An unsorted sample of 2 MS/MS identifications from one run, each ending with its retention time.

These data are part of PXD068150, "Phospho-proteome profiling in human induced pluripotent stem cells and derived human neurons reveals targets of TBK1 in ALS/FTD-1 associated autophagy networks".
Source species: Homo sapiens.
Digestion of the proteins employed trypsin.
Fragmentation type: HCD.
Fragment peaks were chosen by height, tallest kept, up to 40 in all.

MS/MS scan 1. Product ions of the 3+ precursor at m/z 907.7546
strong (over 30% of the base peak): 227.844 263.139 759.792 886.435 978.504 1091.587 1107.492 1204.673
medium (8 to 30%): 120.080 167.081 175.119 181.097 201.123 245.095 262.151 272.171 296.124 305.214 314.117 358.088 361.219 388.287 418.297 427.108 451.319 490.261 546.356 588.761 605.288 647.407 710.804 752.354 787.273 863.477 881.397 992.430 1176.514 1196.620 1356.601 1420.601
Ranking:
1. (+304.21)-LQTTDNLLPM(+15.99)S(+79.97)PEEFDEVSR | probable, 90%
Interpreted peaks: 120.08 Imm-F, 175.12 y1, 245.10 internal PM(+15.99), 262.15 y2, 305.21 tag ion, 361.22 y3, 418.30 b1, 490.26 y4, 546.36 b2, 588.76 y10-H3PO4 2+, 605.29 y5, 647.41 b3, 710.80 y12-H3PO4 2+, 752.35 y6, 759.79 y12 2+, 863.48 b5, 881.40 y7, 992.43 y8-H2O, 1107.49 y9, 1176.51 y10-H3PO4, 1420.60 y12-H3PO4
Elution time: 197.8 minutes

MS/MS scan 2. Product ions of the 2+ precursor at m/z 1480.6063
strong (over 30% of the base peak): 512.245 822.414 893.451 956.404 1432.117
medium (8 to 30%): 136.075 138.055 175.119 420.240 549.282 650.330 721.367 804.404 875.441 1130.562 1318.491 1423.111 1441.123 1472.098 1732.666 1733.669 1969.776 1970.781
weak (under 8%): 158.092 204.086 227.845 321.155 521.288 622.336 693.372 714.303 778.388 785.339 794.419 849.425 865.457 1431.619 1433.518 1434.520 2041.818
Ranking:
1. (+304.21)-DETATAPAS(+79.97)PTTDSC(+57.02)DGNASDSSYR | secure, 99%
Interpreted peaks: 136.08 Imm-Y, 158.09 y1-NH3, 175.12 y1, 321.16 y2-NH3, 420.24 b1, 512.25 y4, 521.29 a2, 549.28 b2, 622.34 a3, 650.33 b3, 693.37 a4, 714.30 y6, 721.37 b4, 785.34 y7, 794.42 a5, 804.40 b5-H2O, 822.41 b5, 865.46 a6, 875.44 b6-H2O, 893.45 b6, 956.40 y9, 1130.56 b9-H3PO4, 1318.49 y12, 1431.62 p-H3PO4 2+, 1433.52 y13, 1434.52 y13 iso1, 1472.10 p-NH3 2+, 1732.67 y16, 1733.67 y16 iso1, 1969.78 y19-H3PO4, 1970.78 y19-H3PO4 iso1
Elution time: 114.4 minutes